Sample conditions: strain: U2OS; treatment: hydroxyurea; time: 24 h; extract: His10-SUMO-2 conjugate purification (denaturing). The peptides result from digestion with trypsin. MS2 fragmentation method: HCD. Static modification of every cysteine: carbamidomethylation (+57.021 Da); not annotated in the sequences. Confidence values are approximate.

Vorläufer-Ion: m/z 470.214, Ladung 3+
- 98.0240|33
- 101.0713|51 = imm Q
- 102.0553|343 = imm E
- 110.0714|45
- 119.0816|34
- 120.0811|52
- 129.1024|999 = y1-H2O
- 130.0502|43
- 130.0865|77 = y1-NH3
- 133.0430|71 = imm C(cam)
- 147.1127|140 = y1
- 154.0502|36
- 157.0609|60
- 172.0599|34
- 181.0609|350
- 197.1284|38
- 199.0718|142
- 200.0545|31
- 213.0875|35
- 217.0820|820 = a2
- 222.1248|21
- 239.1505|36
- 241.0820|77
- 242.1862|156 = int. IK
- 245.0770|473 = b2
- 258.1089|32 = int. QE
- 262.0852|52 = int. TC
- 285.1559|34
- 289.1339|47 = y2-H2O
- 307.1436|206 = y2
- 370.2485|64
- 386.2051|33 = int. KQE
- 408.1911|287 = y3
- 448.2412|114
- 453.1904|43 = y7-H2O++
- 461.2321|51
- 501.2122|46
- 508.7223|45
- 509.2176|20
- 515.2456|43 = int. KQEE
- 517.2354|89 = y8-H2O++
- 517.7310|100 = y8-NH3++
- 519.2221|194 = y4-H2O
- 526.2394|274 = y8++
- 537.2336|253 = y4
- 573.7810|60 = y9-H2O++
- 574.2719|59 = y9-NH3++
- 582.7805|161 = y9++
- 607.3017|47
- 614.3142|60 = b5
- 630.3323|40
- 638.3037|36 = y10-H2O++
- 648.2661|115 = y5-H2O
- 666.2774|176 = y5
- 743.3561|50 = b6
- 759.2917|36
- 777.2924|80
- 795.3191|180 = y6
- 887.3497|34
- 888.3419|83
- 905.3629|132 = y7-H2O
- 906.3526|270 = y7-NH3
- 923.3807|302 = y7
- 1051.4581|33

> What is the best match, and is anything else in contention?
1. DEIKQEEETCK, probability 99%